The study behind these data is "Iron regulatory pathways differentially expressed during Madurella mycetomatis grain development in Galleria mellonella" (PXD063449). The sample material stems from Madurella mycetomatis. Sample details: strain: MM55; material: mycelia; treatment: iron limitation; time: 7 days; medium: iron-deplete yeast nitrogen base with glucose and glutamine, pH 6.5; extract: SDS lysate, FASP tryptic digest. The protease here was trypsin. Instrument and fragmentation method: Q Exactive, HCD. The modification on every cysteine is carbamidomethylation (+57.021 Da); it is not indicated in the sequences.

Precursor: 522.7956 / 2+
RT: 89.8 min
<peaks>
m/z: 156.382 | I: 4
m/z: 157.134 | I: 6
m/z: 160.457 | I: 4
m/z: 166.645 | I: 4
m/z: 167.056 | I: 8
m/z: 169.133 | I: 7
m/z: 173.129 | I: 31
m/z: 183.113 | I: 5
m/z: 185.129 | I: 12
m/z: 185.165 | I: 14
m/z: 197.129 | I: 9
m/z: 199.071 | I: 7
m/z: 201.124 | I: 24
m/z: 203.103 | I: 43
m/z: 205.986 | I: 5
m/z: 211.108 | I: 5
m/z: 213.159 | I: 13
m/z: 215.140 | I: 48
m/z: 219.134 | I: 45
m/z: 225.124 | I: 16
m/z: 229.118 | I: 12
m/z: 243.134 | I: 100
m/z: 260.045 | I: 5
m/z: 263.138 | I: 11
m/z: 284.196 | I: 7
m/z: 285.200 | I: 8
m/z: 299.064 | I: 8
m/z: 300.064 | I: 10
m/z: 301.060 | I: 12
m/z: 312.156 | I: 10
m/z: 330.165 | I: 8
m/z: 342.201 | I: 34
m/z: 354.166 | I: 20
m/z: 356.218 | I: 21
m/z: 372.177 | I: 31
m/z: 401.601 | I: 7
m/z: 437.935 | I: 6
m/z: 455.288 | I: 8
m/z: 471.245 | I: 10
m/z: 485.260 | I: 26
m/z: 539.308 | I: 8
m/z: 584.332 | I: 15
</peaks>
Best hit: IELEVLESL (prob. 0.99)
Monoisotopic mass: 1043.5750 Da | Precursor error: +1.5 ppm | Explained intensity: 65% | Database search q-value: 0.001 | Protein: ATP synthase subunit delta, mitochondrial (MMYC01_207067, A0A175VXY0) | Species: Madurella mycetomatis | Neutral mass: 1043.577 Da | Order not fixed by the main ion series: I1-E2, L6-E7, S8-L9
Explained peaks: y2 (219.13); b2 (243.13); b3 (356.22); b4 (485.26); b5 (584.33); y2-H2O (201.12); y3-H2O (330.17); b2-H2O (225.12); a2 (215.14); internal VL-CO (185.17); internal EV-H2O (211.11); internal VL (213.16); internal EV (229.12); internal LEV (342.20); internal ELE-H2O (354.17); internal ELE (372.18); internal LEVL (455.29); internal ELEV (471.25)